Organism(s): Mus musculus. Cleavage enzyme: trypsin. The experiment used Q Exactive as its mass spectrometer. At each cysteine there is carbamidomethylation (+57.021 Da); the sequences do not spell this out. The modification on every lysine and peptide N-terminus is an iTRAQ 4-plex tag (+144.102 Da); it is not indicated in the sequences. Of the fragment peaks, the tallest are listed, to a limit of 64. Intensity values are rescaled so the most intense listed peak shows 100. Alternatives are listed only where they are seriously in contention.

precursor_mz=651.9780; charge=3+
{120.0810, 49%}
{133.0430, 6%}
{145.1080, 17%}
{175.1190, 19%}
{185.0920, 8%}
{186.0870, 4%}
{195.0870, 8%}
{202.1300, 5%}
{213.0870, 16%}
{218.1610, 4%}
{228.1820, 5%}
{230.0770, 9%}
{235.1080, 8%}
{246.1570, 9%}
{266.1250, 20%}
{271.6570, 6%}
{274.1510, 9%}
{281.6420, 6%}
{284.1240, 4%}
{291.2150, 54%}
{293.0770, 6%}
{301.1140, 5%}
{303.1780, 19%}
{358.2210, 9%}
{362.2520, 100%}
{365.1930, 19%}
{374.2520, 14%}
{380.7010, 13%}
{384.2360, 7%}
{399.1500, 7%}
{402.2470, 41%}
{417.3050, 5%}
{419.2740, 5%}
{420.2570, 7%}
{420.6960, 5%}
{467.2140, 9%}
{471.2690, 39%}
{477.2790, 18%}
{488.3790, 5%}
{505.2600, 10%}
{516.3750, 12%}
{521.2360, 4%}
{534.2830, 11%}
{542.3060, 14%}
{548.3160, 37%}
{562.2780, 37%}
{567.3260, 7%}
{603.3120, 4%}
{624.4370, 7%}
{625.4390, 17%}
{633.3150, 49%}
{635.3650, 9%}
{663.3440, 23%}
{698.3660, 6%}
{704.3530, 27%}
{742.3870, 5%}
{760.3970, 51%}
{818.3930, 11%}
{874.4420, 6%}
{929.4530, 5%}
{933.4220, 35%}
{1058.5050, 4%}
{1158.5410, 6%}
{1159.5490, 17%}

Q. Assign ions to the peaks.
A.
291.2150	y1
362.2520	y2
477.2790	y3
548.3160	y4
663.3440	y5
760.3970	y6
380.7010	y6++
874.4420	y7
202.1300	b1
303.1780	b2
402.2470	b3
562.2780	b4
633.3150	b5
704.3530	b6
818.3930	b7
933.4220	b8
742.3870	y6-H2O
384.2360	b3-H2O
374.2520	a3
534.2830	a4
185.0920	PD-CO internal
186.0870	AN internal
213.0870	PD internal
230.0770	ND internal
284.1240	PDA internal
301.1140	AND internal
399.1500	PDAD internal
120.0810	F immonium
133.0430	C(cam) immonium
145.1080	tag ion

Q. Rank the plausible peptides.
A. GTVCAANDFNPDADAK, probability 99%